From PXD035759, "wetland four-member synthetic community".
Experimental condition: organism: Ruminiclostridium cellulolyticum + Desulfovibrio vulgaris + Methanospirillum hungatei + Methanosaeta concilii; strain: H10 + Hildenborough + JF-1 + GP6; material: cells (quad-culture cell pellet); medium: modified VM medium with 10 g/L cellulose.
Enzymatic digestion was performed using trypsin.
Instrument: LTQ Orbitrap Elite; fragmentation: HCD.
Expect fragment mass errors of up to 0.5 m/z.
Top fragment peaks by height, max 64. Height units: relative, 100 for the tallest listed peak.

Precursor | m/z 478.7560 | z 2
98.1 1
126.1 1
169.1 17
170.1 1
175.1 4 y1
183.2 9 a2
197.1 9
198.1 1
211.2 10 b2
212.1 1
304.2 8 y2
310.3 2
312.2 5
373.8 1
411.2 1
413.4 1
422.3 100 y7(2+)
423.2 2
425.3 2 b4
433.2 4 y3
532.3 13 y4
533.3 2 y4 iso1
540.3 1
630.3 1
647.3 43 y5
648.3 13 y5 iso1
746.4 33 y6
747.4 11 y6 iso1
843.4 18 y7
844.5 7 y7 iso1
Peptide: LPVDVEER
Chance of being right: 99%
Other candidates: none in contention
Mods: none
Calculated monoisotopic mass: 955.4975 Da
Explained intensity: 86%
Bonds covered: 7 of 7
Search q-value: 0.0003
Organism: Ruminiclostridium cellulolyticum
Precursor neutral mass: 955.497 Da